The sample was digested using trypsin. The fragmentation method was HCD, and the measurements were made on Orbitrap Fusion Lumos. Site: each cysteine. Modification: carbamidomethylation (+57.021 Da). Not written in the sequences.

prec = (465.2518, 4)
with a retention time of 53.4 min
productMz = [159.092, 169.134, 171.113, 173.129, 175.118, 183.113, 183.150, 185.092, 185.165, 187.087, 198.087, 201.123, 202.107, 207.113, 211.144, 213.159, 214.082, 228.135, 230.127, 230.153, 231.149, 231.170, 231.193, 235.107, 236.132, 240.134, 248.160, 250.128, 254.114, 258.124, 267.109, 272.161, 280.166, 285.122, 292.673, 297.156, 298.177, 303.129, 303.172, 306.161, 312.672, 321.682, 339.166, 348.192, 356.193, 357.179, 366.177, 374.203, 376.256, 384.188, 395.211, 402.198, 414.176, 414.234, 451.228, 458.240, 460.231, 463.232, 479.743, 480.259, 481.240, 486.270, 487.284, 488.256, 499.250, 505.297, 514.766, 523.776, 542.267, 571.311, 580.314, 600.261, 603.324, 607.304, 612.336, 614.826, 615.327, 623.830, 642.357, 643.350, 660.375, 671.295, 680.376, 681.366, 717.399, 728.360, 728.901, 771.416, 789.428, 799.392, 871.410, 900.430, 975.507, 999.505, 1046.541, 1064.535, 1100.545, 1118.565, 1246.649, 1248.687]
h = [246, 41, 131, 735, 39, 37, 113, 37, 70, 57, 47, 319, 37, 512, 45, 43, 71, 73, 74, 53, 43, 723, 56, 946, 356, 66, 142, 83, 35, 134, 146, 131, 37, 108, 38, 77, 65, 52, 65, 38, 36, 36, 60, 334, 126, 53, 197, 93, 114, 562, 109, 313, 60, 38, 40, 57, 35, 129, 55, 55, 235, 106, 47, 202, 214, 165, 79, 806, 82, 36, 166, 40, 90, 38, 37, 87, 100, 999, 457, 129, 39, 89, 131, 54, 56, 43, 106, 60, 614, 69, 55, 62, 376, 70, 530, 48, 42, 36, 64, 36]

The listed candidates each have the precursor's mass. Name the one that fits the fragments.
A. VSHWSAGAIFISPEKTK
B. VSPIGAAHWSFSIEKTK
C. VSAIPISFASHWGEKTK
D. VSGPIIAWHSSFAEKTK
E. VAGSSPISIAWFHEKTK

Candidate E: VAGSSPISIAWFHEKTK.

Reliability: very high, 99%
Fragment matches:
159.092 W immonium
171.113 b2
173.129 IS-CO internal
183.113 IS-H2O internal
183.150 PI-CO internal
185.092 SP internal
201.123 IS internal
211.144 PI internal
228.135 b3
230.127 AW-CO internal
230.153 y2-H2O
248.160 y2
258.124 AW internal
267.109 HE internal
272.161 SIA internal
280.166 SPI-H2O internal
297.156 b4-H2O
298.177 SPI internal
303.129 AGSS internal
312.672 y5-H2O++
321.682 y5++
374.203 a5
376.256 y3
384.188 b5-H2O
395.211 y6++
402.198 b5
414.176 FHE internal
458.240 SIAW internal
479.743 y7-NH3++
481.240 b6-H2O
486.270 y12+++
487.284 y4-H2O
488.256 y7++
499.250 b6
505.297 y4
514.766 y8-H2O++
523.776 y8++
571.311 y9-H2O++
580.314 y9++
612.336 b7
614.826 y10-H2O++
615.327 y10-NH3++
623.830 y10++
642.357 y5
680.376 y11++
728.901 y12++
771.416 y6-H2O
789.428 y6
975.507 y7
1046.541 y8
1246.649 y10